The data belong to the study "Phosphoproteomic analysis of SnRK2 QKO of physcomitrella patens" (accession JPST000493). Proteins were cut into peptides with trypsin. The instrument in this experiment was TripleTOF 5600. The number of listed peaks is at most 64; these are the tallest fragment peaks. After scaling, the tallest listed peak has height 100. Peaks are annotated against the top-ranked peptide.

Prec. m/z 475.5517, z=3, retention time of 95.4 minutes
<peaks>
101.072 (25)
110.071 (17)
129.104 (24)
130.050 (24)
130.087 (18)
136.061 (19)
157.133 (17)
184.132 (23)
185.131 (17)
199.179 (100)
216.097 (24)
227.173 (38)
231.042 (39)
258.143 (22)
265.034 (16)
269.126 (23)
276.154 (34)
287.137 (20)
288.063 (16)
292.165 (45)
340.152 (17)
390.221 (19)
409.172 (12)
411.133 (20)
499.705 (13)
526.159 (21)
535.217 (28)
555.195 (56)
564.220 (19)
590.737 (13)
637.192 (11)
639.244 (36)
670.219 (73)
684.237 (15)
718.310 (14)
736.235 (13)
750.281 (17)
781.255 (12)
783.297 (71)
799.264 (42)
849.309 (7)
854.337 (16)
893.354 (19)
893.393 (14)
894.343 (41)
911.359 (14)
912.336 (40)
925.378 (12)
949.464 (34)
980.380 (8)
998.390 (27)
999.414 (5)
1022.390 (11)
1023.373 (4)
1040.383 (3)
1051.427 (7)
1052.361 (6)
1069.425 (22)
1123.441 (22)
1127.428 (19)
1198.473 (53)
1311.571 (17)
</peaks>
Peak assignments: {"276.154": "y2+ +EK", "684.237": "y3+ +C(+305.07)", "799.264": "y4+ +D", "912.336": "y5+ +L", "1040.383": "y6+ +Q", "1127.428": "y7+ +S", "564.220": "y7++", "1198.473": "y8+ +A", "1311.571": "y9+ +I", "227.173": "b2+ +II", "129.104": "y1-H2O+", "130.087": "y1-NH3+", "258.143": "y2-H2O+", "781.255": "y4-H2O+", "894.343": "y5-H2O+", "1022.390": "y6-H2O+", "1023.373": "y6-NH3+", "590.737": "y8-H2O++", "199.179": "a2+", "269.126": "ASQ-H2O internal", "287.137": "ASQ internal", "637.192": "LDC(+305.07) internal", "101.072": "Q immonium"}
Likeliest peptide: IIASQLDC(+305.07)EK (90%)
Modifications: glutathionylation on C8 | Molecular formula: C57H97N15O23S2 | Bond coverage: 8 of 9 | Precursor neutral mass: 1423.633 Da